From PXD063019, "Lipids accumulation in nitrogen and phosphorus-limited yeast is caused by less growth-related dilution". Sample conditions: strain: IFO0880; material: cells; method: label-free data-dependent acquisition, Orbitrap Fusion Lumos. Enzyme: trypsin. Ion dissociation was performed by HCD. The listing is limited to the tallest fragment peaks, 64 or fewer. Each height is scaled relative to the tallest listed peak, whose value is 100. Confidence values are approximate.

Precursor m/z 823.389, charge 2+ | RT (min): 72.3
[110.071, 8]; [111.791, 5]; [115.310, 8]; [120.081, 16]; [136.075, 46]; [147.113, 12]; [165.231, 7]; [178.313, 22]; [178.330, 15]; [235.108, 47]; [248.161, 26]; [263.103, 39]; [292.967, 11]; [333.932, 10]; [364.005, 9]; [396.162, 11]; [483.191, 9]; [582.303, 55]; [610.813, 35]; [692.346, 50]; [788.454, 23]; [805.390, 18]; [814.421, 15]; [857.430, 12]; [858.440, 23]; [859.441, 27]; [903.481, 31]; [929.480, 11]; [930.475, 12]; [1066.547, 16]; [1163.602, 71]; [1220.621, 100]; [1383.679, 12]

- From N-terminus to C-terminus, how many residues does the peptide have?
  A total of 14 residues.

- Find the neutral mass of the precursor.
  First m/z − 1.00728, then × 2: 1644.763 Da.

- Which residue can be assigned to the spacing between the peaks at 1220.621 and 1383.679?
  Peak-to-peak difference 163.058; matches tyrosine (Y), residue mass 163.063.

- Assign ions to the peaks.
  y1	147.113
y2	248.161
y7	788.454
y8	903.481
y9	1066.547
y10	1163.602
y10^2+	582.303
y11	1220.621
y11^2+	610.813
y12	1383.679
y12^2+	692.346
b2	263.103
b4	483.191
a2	235.108
F immonium	120.081
Y immonium	136.075

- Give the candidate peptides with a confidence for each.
  DFYGPYDAQELVTK, very high

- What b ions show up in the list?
  b2 and b4.